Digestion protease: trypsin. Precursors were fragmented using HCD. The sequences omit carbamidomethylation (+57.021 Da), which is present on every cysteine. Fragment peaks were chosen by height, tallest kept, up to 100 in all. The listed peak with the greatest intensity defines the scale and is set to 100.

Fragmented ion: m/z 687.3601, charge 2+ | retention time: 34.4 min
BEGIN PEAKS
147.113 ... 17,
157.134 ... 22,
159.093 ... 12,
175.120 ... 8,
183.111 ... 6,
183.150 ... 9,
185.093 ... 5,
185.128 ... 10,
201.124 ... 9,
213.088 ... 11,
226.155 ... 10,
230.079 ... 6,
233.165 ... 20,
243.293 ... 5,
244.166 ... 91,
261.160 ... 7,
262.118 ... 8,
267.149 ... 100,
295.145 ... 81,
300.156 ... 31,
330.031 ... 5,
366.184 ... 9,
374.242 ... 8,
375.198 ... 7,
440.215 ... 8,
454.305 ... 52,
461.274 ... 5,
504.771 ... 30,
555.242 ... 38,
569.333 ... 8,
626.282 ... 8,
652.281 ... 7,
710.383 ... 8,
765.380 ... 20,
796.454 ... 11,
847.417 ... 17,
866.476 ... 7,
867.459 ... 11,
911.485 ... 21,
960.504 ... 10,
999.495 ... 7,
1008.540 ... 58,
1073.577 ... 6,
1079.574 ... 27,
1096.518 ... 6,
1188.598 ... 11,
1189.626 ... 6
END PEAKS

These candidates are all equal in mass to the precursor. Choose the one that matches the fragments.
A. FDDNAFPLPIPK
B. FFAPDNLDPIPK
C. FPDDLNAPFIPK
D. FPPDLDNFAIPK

B, namely FFAPDNLDPIPK. Matched b and y ions stand at 3 for A, 11 for B, 2 for C and 2 for D.

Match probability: 99%
Fragment ions:
ion	m/z
y(1)	147.113
y(2)	244.166
y(4)	454.305
y(5)	569.333
y(7)	796.454
y(8)	911.485
y(9)	1008.540
y(9) 2+	504.771
y(10)	1079.574
b(2)	295.145
b(3)	366.184
y(2)-H2O	226.155
a(2)	267.149
internal PD-CO	185.093
internal PD	213.088
internal DN	230.079
internal PDNL	440.215
internal PDNLD	555.242